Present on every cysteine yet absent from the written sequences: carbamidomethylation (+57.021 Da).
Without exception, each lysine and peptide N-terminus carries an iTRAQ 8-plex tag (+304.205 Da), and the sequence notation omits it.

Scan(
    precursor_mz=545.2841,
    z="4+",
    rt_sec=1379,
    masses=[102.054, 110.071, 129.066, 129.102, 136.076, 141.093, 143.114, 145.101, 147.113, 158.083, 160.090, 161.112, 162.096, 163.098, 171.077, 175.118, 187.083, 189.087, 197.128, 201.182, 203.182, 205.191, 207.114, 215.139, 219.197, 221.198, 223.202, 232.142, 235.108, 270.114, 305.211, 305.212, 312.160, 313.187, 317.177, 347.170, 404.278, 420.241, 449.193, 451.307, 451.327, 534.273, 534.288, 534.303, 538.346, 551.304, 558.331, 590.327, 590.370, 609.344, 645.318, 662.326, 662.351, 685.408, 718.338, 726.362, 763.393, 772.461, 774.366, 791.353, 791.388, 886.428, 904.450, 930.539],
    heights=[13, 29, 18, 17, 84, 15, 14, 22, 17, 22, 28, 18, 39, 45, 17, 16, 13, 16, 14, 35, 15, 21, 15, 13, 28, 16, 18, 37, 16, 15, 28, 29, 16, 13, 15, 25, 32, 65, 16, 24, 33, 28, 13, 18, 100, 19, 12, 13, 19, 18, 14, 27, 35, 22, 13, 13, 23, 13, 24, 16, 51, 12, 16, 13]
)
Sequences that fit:
* DNQELSEQGTSFSK [confident]
Mods: only the fixed ones
Elemental formula: C78[13C]14H148N24[15N]2O34
Theoretical neutral mass: 2177.1062 Da
Precursor error: +0.5 ppm
Share of listed intensity explained: 30%
Cleavages seen: 10 of 13
Organism: Felis catus
Residues the ladder does not order: S6-Q8, G9-T10
Interpreted peaks:
451.327  y1
538.346  y2
685.408  y3
772.461  y4
930.539  y6
420.241  b1
534.288  b2
662.351  b3
791.388  b4
904.450  b5
645.318  b3-NH3
774.366  b4-NH3
763.393  a4
305.212  intact tag

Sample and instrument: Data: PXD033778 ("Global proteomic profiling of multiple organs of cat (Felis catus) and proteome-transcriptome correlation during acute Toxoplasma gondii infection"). Sample organism: Felis catus. Conditions of this sample: time: 7 days post-infection. Proteolysis: trypsin. Instrument | TripleTOF 5600.